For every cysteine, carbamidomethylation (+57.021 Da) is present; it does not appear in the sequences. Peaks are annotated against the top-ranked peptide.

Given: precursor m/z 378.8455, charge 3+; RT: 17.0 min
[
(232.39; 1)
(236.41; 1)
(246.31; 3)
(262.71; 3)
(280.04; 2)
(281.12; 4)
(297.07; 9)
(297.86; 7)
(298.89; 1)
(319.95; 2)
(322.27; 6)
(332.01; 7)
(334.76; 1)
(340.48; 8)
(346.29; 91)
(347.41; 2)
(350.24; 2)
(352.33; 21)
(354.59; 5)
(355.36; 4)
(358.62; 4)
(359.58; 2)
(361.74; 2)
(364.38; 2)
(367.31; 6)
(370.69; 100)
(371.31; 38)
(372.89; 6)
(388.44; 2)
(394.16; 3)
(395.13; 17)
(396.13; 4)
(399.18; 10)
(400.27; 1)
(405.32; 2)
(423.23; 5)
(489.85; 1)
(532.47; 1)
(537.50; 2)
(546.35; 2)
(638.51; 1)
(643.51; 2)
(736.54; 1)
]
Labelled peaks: {"399.18": "y3 +HSR", "546.35": "y4 +F", "322.27": "y5²⁺ +P", "370.69": "y6²⁺ +P", "395.13": "b3 +ARS(ph)", "297.07": "b3-H3PO4", "394.16": "b4-H3PO4", "246.31": "b5-H3PO4²⁺", "319.95": "b6-H3PO4²⁺", "346.29": "p-H3PO4³⁺", "396.13": "b3 isotope", "400.27": "y3 isotope"}
Interpretation: ARS(ph)PPFHSR
Confidence: firm
Other possibilities: none
Modifications: phosphorylation on S3; Chemical formula: C46H72N17O15P; Precursor mass error: +1.3 ppm; Bond coverage: 4 of 8; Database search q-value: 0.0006; Protein: Proline rich basic protein 1 (Prob1, A0A087WR45); Protein's organism: Mus musculus; Order not fixed by the main ion series: A1-S3, H7-R9

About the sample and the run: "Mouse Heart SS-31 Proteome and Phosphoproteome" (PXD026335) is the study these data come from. Sample: Mus musculus. Conditions of this sample: material: heart; extract: phosphopeptide enrichment (Fe-IMAC); method: LTQ Orbitrap Velos, CID ion trap MS/MS. The proteins had been digested by trypsin. Fragmented using CID. Low-resolution MS/MS; allow 0.5 m/z on fragment masses.